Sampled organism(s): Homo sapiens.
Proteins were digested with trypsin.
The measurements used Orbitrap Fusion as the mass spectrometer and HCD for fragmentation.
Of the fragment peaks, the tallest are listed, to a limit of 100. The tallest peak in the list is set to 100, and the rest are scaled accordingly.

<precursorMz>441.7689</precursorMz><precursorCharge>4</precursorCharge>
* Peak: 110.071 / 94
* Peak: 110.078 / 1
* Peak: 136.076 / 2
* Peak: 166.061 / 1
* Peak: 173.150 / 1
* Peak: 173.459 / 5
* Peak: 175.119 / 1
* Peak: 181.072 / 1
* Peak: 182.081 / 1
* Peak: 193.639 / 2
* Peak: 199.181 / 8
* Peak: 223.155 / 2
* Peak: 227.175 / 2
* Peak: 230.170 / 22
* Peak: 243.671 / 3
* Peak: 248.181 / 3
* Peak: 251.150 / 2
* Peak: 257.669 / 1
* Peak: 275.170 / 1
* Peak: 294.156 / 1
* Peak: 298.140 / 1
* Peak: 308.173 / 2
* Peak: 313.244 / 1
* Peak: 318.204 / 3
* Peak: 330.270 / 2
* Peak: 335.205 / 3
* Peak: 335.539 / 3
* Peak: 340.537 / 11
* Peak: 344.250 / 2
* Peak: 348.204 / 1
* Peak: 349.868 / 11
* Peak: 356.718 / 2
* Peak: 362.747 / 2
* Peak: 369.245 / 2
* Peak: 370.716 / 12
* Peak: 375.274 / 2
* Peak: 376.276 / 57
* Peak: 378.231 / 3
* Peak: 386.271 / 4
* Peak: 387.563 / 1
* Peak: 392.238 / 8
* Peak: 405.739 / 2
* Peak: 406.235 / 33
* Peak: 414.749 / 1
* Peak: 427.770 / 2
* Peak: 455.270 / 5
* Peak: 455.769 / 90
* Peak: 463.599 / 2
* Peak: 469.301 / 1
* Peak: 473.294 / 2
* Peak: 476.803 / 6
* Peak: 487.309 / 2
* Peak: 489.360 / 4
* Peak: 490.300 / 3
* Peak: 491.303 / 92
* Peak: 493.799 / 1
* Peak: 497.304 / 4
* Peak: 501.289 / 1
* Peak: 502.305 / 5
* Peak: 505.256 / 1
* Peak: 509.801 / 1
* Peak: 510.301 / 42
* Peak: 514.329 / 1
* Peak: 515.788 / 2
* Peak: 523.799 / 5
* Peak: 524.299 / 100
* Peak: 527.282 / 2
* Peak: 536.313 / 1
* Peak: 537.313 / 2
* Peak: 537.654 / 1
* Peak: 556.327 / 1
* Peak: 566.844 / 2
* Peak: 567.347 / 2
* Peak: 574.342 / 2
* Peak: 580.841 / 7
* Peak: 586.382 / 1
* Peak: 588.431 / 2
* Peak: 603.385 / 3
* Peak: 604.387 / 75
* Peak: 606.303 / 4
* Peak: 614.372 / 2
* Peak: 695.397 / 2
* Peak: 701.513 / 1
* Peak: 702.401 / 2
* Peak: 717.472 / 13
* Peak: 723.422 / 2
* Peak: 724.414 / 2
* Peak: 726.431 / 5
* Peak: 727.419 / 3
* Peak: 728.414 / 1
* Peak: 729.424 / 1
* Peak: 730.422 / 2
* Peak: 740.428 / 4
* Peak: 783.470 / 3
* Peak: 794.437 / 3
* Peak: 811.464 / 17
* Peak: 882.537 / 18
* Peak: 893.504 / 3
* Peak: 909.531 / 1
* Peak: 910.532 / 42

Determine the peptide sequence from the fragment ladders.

For the precursor at m/z 441.7689 in charge state 4+, the neutral mass is 1763.046 Da.

For the y series, read from the C-terminus and start from water plus a proton (19.018):
y1 376.276: +357.258 = K(+229.16)
y2 491.303: +115.027 = D
y3 604.387: +113.084 = L/I
y4 717.472: +113.085 = L/I
The gap from the last y ion to the whole peptide (MH+) is 1046.58, which corresponds to a gap (residues unknown)

b ladder, starting at 1.007 for a proton, read from the N-terminus:
b1 386.271: +385.264 = R with the terminal +229.16
b2 514.329: +128.058 = Q
b4 740.428: +226.099 = a gap that may be E + P (this step gives no order)
b5 811.464: +71.036 = A
b6 910.532: +99.068 = V

Joining the ladders at b 910.532 and y 717.472: 137.06 = H

Result: [TMT6plex]-RQ[gap 226.099]AVHLLDK[TMT6plex], incomplete where a mass is shown. L stands for leucine or isoleucine, which have the same mass.

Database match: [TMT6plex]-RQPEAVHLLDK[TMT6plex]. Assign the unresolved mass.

226.099: PE, 226.095 by calculation
The whole peptide comes to 1763.046 Da, against 1763.046 measured.

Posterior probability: 0.99
Peaks accounted for:
y(1)	376.28
y(2)	491.30
y(3)	604.39
y(4)	717.47
y(5)^2	427.77
b(1)	386.27
b(1)^2	193.64
b(2)	514.33
b(2)^2	257.67
b(4)	740.43
b(4)^2	370.72
b(5)	811.46
b(5)^2	406.24
b(6)	910.53
b(6)^2	455.77
b(7)^2	524.30
b(7)^3	349.87
b(8)^2	580.84
b(8)^3	387.56
b(10)^3	463.60
y(2)-H2O	473.29
y(3)-H2O	586.38
b(2)-NH3	497.30
b(5)-NH3	794.44
b(6)-NH3	893.50
b(7)-NH3^2	515.79
a(5)	783.47
a(6)	882.54
internal LL-CO	199.18
internal HL-CO	223.16
internal LL	227.18
internal HL	251.15
internal PEA	298.14
internal AVH	308.17
imm H	110.07
whole tag	230.17